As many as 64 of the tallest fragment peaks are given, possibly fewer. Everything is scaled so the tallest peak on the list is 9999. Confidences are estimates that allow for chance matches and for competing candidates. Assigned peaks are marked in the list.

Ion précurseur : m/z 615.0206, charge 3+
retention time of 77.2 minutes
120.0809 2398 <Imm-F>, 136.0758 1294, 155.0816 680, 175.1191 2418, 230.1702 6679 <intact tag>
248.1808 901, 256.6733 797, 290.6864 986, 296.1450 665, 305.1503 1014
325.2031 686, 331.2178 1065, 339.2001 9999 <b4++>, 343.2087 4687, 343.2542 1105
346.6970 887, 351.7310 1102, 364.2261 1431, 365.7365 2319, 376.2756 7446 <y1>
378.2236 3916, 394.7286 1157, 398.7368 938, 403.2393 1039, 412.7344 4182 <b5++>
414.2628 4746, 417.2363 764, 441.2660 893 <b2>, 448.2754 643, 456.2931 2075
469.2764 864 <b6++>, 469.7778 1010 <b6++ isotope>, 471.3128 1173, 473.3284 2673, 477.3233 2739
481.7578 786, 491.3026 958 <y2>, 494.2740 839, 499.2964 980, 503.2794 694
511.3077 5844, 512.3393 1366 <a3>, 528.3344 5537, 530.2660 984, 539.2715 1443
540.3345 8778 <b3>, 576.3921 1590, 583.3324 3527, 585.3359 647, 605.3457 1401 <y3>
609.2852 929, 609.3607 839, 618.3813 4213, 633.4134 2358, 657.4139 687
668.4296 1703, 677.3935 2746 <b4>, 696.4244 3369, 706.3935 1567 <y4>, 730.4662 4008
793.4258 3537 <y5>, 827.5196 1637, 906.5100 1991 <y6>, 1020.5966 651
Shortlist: {"(+229.16)-NPVHFLLSTNDK(+229.16)": 0.99}
Modifications: a TMT 6/10/11-plex tag on the N-terminus and a TMT 6/10/11-plex tag on K12
Calculated mass: 1842.0405 Da
Mass error: -0.3 ppm
Bond coverage: 10 of 11
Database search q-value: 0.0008
Neutral mass: 1842.040 Da
Stretches of unproven order: N1-P2

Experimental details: Sample species: Drosophila melanogaster. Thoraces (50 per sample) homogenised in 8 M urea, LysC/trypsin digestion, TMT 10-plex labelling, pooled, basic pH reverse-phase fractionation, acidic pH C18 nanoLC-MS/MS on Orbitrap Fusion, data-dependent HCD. Sample conditions: run type: fraction series; strain: w1118; material: thorax (skeletal muscle), male; mixed conditions: age 1 week and 8 weeks; fraction: 14. Peptides were produced with trypsin as the protease. Fragment spectra were generated by HCD and measured on Orbitrap Fusion.